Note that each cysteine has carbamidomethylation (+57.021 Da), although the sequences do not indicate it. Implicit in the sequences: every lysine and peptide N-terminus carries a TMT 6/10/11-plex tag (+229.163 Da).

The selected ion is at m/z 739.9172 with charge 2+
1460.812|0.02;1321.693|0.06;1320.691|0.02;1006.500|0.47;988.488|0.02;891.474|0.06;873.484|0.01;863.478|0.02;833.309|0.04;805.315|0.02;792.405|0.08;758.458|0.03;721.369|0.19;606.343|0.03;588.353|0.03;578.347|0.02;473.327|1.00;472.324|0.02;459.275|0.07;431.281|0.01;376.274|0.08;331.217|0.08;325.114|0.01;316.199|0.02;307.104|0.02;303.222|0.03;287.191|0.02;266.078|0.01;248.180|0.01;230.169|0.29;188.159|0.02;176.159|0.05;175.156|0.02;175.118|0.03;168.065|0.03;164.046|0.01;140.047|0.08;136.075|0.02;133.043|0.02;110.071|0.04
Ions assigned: 230.169 tag ion; 303.222 a_1; 331.217 b_1; 376.274 y_1; 431.281 a_2; 459.275 b_2; 473.327 y_2; 578.347 a_3; 588.353 y_3; 606.343 b_3; 721.369 b_4; 758.458 y_5; 792.405 b_5; 863.478 a_6; 873.484 y_6; 891.474 b_6; 988.488 b_7-H2O; 1006.500 b_7
Proposed peptide: TQFDAVDPK - 0.99
Calculated monoisotopic mass: 1477.8182 Da
Error: +1.1 ppm
Matched intensity: 81%
Bonds covered: 8 of 8
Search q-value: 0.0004
Protein match: alkaline phosphatase (NEMVEDRAFT_v1g162264, A7RSL3)
Organism: Nematostella vectensis
Order not fixed by the main ion series: none

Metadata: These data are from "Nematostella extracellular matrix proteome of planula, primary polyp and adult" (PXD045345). Species: Nematostella vectensis. Experimental condition: material: decellularized mesoglea (extracellular matrix). Proteolytic enzyme: trypsin. The instrument was Q Exactive.